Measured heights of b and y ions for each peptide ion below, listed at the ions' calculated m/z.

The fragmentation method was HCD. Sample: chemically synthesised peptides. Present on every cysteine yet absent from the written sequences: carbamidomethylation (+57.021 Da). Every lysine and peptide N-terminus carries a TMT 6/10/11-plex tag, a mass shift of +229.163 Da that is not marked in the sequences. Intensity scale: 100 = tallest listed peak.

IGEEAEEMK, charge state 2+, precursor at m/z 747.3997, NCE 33
(343.25 69) = b1
(376.28 100) = y1
(400.28 18) = b2
(507.32 53) = y2
(529.32 45) = b3
(636.36 37) = y3
(658.36 42) = b4
(729.40 32) = b5
(765.40 27) = y4
(836.44 48) = y5
(858.44 37) = b6
(965.48 27) = y6
(987.48 47) = b7
(1094.52 13) = y7
(1118.52 22) = b8
(1151.55 76) = y8

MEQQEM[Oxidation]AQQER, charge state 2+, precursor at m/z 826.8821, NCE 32
(175.12 100) = y1
(361.21 48) = b1
(432.22 14) = y3
(490.25 73) = b2
(560.28 21) = y4
(618.31 33) = b3
(631.32 14) = y5
(746.37 32) = b4
(778.35 18) = y6
(875.41 64) = b5
(907.39 11) = y7
(1022.45 14) = b6
(1093.49 16) = b7
(1163.51 23) = y9
(1221.54 20) = b8
(1292.55 19) = y10
(1478.65 26) = b10

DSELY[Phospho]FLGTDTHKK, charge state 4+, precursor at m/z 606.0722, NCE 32
(324.55 3) = y4 3+
(367.27 4) = y2 2+
(376.28 13) = y1
(396.58 4) = y6 3+
(415.58 14) = y7 3+
(435.80 8) = y3 2+
(453.28 6) = y8 3+
(486.32 16) = y4 2+
(502.30 6) = y9 3+
(543.84 14) = y5 2+
(561.27 11) = b3
(583.31 2) = y10 3+
(594.36 16) = y6 2+
(621.01 2) = y11 3+
(622.87 100) = y7 2+
(674.36 29) = b4
(679.41 25) = y8 2+
(752.95 13) = y9 2+
(874.46 3) = y10 2+
(917.39 28) = b5
(1064.45 23) = b6
(1177.54 3) = b7

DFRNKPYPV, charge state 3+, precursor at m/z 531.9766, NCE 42
(215.14 100) = y2
(324.69 10) = b3 2+
(345.20 69) = b1
(378.20 5) = y3
(381.71 6) = b4 2+
(475.26 2) = y4
(492.27 10) = b2
(551.83 56) = y7 2+
(560.34 3) = b5 2+
(608.86 3) = b6 2+
(625.37 45) = y8 2+
(648.37 3) = b3
(690.40 3) = b7 2+
(762.41 10) = b4
(832.51 2) = y5

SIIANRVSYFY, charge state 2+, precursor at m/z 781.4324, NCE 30
(182.08 13) = y1
(317.20 74) = b1
(329.15 55) = y2
(430.29 68) = b2
(442.78 60) = b6 2+
(492.21 3) = y3
(492.31 16) = b7 2+
(535.83 28) = b8 2+
(543.37 58) = b3
(579.24 1) = y4
(614.41 29) = b4
(617.36 61) = b9 2+
(690.90 100) = b10 2+
(728.45 13) = b5
(834.41 5) = y6
(884.55 3) = b6
(948.46 7) = y7
(983.62 2) = b7
(1019.49 22) = y8
(1070.65 3) = b8
(1132.58 25) = y9
(1233.72 5) = b9
(1245.66 14) = y10

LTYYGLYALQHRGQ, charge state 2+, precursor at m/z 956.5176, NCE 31
(147.08 5) = y1
(343.25 100) = b1
(360.20 13) = y3
(444.30 62) = b2
(497.26 30) = y4
(607.37 55) = b3
(625.32 17) = y5
(738.40 20) = y6
(770.43 49) = b4
(785.39 8) = y13 2+
(809.44 27) = y7
(827.45 30) = b5
(854.97 67) = b12 2+
(883.48 35) = b13 2+
(940.53 37) = b6
(972.50 32) = y8
(1085.59 15) = y9
(1103.60 24) = b7
(1142.61 64) = y10
(1174.63 24) = b8
(1287.72 19) = b9
(1305.67 50) = y11
(1415.78 14) = b10
(1468.73 34) = y12
(1569.78 54) = y13

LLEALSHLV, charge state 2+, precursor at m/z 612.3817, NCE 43
(231.17 5) = y2
(343.25 32) = b1
(368.23 6) = y3
(455.26 1) = y4
(456.34 22) = b2
(497.30 3) = b7 2+
(585.38 65) = b3
(656.42 100) = b4
(769.50 59) = b5
(856.53 58) = b6
(993.59 1) = b7

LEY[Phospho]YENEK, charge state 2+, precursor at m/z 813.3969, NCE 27
(343.25 90) = b1
(376.28 100) = y1
(472.30 61) = b2
(505.32 28) = y2
(619.36 45) = y3
(715.33 28) = b3
(748.40 19) = y4
(878.39 11) = b4
(911.47 21) = y5
(1007.43 34) = b5
(1121.48 14) = b6
(1154.50 26) = y6
(1250.52 32) = b7
(1283.54 30) = y7